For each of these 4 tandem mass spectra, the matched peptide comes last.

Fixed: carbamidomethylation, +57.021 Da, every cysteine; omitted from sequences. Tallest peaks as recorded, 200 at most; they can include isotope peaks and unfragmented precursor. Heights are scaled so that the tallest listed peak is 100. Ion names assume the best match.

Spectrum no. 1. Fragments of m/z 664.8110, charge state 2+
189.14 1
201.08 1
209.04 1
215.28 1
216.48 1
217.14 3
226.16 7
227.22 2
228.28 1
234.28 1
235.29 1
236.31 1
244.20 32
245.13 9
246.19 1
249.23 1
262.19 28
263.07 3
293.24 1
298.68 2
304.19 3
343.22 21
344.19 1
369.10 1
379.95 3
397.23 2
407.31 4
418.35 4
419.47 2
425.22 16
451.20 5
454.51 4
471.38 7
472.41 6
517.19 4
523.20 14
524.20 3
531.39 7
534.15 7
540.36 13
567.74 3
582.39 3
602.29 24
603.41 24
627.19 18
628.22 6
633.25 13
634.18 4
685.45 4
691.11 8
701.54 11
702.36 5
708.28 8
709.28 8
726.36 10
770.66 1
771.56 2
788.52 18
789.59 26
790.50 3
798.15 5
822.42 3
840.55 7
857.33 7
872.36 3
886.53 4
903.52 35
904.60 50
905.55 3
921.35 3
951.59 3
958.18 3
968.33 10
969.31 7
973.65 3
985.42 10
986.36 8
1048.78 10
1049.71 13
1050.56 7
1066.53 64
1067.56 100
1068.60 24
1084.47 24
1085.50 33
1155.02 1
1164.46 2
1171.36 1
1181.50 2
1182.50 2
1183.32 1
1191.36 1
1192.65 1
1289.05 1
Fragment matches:
226.16	y2-H2O
244.20	y2
262.19	b2
343.22	y3
407.31	b3-H2O
425.22	b3
523.20	b4-NH3
524.20	b4-NH3 M+1
540.36	b4
603.41	y5
627.19	b5
628.22	b5 M+1
685.45	y6-NH3
708.28	b6-H2O
726.36	b6
789.59	y7
790.50	y7 M+1
857.33	b7
886.53	y8-H2O
904.60	y8
905.55	y8 M+1
968.33	b8-H2O
1067.56	y9
1068.60	y9 M+1
1085.50	b9
1181.50	y10
Proposed sequence: FNYDSVMQ(+0.98)VPK
Probability correct: 99%
Chemical formula: C60H89N13O19S | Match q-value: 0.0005 | Protein match: Large ribosomal subunit protein uL5 (rplE, P12877)

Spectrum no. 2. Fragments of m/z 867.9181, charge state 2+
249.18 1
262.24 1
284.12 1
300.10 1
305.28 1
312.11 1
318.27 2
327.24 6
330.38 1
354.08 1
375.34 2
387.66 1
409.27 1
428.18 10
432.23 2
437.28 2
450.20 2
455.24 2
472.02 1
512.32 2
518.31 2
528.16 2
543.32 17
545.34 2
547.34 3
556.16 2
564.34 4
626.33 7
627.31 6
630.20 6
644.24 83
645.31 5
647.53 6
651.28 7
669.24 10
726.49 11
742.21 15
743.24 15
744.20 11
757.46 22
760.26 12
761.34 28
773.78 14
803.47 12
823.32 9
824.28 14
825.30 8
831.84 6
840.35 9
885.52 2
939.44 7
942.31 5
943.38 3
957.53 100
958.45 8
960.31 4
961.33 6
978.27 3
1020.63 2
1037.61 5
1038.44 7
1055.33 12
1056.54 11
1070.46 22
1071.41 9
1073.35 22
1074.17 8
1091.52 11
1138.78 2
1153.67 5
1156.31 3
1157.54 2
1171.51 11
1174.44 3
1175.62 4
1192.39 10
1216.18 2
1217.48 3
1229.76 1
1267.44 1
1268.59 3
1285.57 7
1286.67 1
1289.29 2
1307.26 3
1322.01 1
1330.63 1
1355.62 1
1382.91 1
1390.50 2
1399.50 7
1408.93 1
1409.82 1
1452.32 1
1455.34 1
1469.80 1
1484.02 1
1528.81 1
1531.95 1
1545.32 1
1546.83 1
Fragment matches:
327.24	y3
428.18	y4
543.32	y5
547.34	b5-NH3
564.34	b5
626.33	y6-H2O
644.24	y6
645.31	y6 M+1
757.46	y7
760.26	b7-H2O
761.34	b7-NH3
773.78	y14++ or b14++
824.28	y15++
840.35	y8-H2O
939.44	y9-H2O
957.53	y9
958.45	y9 M+1
961.33	b9-NH3
1070.46	y10
1071.41	y10 M+1
1073.35	b10-H2O
1074.17	b10-H2O M+1
1091.52	b10
1153.67	y11-H2O
1171.51	y11
1175.62	b11-NH3
1192.39	b11
1268.59	y12-NH3
1285.57	y12
1286.67	y12 M+1
1399.50	y13
Proposed sequence: STFNNTIVTITDTHGN
Probability correct: 99%
Chemical formula: C73H115N21O28 | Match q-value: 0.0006 | Protein match: Small ribosomal subunit protein uS11 (rpsK, P04969)

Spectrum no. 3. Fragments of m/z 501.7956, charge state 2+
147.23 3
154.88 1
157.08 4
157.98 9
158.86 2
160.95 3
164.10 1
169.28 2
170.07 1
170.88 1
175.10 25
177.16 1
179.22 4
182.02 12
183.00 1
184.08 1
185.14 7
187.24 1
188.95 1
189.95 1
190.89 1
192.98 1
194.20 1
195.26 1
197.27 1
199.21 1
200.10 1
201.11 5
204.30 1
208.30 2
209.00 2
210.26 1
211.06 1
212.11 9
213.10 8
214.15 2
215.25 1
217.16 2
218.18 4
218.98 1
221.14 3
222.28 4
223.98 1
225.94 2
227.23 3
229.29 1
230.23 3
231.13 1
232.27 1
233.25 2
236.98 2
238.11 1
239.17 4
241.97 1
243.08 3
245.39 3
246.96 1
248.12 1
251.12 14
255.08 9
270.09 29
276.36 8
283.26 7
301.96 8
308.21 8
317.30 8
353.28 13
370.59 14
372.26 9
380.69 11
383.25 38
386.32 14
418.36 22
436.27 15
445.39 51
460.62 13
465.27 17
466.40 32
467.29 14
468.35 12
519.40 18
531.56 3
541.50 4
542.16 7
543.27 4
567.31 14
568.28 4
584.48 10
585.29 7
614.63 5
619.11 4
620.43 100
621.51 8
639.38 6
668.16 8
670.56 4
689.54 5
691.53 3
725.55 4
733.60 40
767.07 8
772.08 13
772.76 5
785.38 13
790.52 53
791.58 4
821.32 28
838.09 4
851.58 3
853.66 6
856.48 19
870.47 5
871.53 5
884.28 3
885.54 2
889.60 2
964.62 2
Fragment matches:
147.23	y1
185.14	a2
218.18	y2
270.09	b3
317.30	y3
383.25	b4
418.36	y4
445.39	y9++
466.40	b5-H2O
519.40	y5
567.31	b6-H2O
568.28	b6-H2O M+1
620.43	y6
621.51	y6 M+1
733.60	y7
785.38	b8
790.52	y8
791.58	y8 M+1
856.48	b9
Proposed sequence: (+42.01)-AVGLTTTVAK
Probability correct: 90%
Chemical formula: C44H79N11O15 | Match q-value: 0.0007 | Protein match: Putative TrmH family tRNA/rRNA methyltransferase YacO (yacO, Q06753)

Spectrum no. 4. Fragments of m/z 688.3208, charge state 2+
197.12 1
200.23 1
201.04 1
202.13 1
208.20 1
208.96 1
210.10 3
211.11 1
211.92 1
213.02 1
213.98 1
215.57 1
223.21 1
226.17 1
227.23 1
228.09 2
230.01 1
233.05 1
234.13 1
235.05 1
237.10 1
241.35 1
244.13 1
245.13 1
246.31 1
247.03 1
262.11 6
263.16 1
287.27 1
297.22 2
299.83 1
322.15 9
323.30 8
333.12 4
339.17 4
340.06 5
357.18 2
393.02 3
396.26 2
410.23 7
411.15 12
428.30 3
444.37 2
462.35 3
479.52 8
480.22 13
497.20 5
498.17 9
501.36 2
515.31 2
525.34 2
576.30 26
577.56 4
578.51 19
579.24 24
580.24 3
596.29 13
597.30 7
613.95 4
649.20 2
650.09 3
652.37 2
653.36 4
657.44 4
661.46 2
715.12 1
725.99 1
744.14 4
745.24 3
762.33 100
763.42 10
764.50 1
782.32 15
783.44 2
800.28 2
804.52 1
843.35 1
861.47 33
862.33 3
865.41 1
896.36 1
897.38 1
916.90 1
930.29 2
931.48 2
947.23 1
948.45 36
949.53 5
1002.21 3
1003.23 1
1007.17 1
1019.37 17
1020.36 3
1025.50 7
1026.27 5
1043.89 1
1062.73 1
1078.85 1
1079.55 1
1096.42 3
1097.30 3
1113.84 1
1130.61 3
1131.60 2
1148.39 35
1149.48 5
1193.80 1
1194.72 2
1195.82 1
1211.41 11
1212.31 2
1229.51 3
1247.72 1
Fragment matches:
210.10	b2-H2O
262.11	y2
333.12	y3
339.17	b3-H2O
340.06	b3-NH3
357.18	b3
410.23	b4-H2O
411.15	b4-NH3
428.30	b4
462.35	y4
497.20	b5-H2O
498.17	b5-NH3
576.30	y5
596.29	b6-H2O
657.44	a7
762.33	y7
763.42	y7 M+1
782.32	b8-H2O
861.47	y8
862.33	y8 M+1
948.45	y9
949.53	y9 M+1
1019.37	y10
1020.36	y10 M+1
1025.50	b10-H2O
1096.42	b11-H2O
1130.61	y11-H2O
1131.60	y11-H2O M+1
1148.39	y11
1149.48	y11 M+1
1211.41	b12-H2O
1212.31	b12-H2O M+1
1229.51	b12
Proposed sequence: QVEASVAN(+0.98)NEADK
Probability correct: 98%
Chemical formula: C55H90N16O25 | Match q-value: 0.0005 | Protein match: Small ribosomal subunit protein bS20 (rpsT, P21477)

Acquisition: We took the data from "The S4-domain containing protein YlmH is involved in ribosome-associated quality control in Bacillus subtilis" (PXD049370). The biological material was derived from Bacillus subtilis subsp. subtilis str. 168. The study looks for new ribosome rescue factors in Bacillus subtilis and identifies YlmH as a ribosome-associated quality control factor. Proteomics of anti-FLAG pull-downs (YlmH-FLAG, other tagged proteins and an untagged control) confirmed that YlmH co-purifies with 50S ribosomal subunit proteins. The digesting enzyme was trypsin. Instrument for these spectra: Q Exactive Plus. Fragment m/z values are accurate only to about 0.5.